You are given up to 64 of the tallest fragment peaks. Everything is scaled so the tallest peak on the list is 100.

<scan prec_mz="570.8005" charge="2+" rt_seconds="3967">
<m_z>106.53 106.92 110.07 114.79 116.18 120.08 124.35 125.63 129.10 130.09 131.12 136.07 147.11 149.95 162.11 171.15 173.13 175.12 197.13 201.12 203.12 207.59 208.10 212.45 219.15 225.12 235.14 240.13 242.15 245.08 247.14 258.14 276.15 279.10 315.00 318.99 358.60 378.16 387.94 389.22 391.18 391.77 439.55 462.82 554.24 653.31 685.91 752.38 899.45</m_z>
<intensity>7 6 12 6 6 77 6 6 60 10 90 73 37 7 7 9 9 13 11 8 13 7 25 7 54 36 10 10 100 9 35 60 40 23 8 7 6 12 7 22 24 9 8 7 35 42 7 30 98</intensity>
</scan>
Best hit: LQFVVYDEK
P(correct): 99%
Close rivals: none close
PTMs: none
Theoretical neutral mass: 1139.5863 Da
Matched intensity: 72%
Cleavages seen: 7 of 8
Neutral mass: 1139.586 Da
Matched peaks:
147.11  y1
276.15  y2
391.18  y3
554.24  y4
653.31  y5
752.38  y6
899.45  y7
242.15  b2
389.22  b3
129.10  y1-H2O
130.09  y1-NH3
258.14  y2-H2O
225.12  b2-NH3
219.15  internal FV-CO
245.08  internal DE
247.14  internal FV
279.10  internal YD
378.16  internal VYD
120.08  imm F
136.07  imm Y

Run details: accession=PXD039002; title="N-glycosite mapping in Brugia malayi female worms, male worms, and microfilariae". The sample derives from Brugia malayi. Sample details: material: whole worms; time: adult female; treatment: PNGase F deglycosylation in 18O water; extract: total tryptic peptides (no enrichment). Proteolytic enzyme: trypsin. Instrument: Q Exactive; fragmentation: HCD.